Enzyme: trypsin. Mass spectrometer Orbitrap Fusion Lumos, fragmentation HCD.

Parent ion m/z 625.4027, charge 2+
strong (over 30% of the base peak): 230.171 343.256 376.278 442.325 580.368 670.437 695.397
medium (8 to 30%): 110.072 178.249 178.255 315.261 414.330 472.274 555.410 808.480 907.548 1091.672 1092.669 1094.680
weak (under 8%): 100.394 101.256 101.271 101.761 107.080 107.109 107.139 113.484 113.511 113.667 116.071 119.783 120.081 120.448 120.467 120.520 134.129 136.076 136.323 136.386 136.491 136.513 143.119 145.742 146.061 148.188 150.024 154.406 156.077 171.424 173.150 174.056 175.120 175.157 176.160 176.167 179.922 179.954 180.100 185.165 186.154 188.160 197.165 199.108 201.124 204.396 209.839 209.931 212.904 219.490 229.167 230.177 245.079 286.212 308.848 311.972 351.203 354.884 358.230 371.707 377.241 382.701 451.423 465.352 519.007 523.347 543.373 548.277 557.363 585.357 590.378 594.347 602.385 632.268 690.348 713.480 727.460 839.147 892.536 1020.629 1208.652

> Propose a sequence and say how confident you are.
{"[TMT6plex]-LVLN[Deamidated]GFK[TMT6plex]": "99%"}

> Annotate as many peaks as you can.
imm. F 120.081 | whole tag 230.171 | a1 315.261 | b1 343.256 | y1 376.278 | a2 414.330 | b2 442.325 | y2 523.347 | b3 555.410 | y3 580.368 | b4 670.437 | y4 695.397 | b5 727.460 | y5 808.480 | y6 907.548

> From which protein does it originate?
t-SNARE coiled-coil homology domain-containing protein (Dhaf_2019, B8FRE1), residues 9 to 15.

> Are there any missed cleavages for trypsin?
There are none.

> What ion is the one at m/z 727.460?
m/z 727.460 is labelled b5, which refers to the first 5 residues (LVLNG), charge 1+.

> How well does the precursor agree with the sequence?
Calculated m/z: 625.3997; error: +4.9 ppm.